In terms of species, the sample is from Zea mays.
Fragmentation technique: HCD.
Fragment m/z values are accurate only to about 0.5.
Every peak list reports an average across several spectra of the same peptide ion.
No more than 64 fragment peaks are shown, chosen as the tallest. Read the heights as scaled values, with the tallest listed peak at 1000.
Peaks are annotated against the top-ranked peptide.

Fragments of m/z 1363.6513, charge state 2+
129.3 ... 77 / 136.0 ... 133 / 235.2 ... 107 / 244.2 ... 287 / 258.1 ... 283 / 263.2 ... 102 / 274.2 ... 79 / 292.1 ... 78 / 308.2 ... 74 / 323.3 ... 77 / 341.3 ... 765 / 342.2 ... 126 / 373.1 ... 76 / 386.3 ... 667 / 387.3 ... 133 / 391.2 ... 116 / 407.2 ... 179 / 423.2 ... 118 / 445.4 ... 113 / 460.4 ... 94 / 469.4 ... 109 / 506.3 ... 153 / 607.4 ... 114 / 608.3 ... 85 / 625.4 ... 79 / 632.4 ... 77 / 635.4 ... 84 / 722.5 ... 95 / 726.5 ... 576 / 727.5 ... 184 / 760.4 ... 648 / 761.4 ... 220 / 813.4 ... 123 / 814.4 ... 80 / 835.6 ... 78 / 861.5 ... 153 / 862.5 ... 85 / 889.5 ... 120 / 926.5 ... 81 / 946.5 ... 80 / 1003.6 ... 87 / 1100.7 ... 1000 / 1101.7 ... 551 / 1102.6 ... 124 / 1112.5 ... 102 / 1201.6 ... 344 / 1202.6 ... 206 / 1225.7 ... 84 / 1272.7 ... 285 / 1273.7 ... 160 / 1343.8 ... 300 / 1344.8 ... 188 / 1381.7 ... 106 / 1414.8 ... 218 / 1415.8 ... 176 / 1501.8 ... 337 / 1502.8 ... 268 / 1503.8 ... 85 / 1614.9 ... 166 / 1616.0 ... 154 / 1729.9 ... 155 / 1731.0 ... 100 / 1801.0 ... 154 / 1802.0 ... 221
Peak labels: 244.2: y2 | 341.3: y3 | 469.4: y4 | 726.5: y6 | 889.5: y7 | 946.5: y8 | 1003.6: y9 | 1100.7: y10 | 1201.6: y11 | 1272.7: y12 | 1343.8: y13 | 1414.8: y14 | 1501.8: y15 | 1614.9: y16 | 1729.9: y17 | 1801.0: y18 | 263.2: b2 | 391.2: b3 | 506.3: b4 | 813.4: b6 | 926.5: b7 | 1112.5: b9 | 1225.7: b10 | 129.3: y1-18 | 323.3: y3-18 | 373.1: b3-18 | 635.4: b5-18 | 235.2: a2 | 625.4: a5 | 136.0: Imm-Y | 727.5: y6+i | 814.4: b6+i | 1101.7: y10+i | 1202.6: y11+i | 1273.7: y12+i | 1344.8: y13+i | 1415.8: y14+i | 1502.8: y15+i | 1616.0: y16+i | 1731.0: y17+i
Matches:
#1 VYQDFC[+57.0215]IADLSAAATPGGYPC[+57.0215]KPPK 99%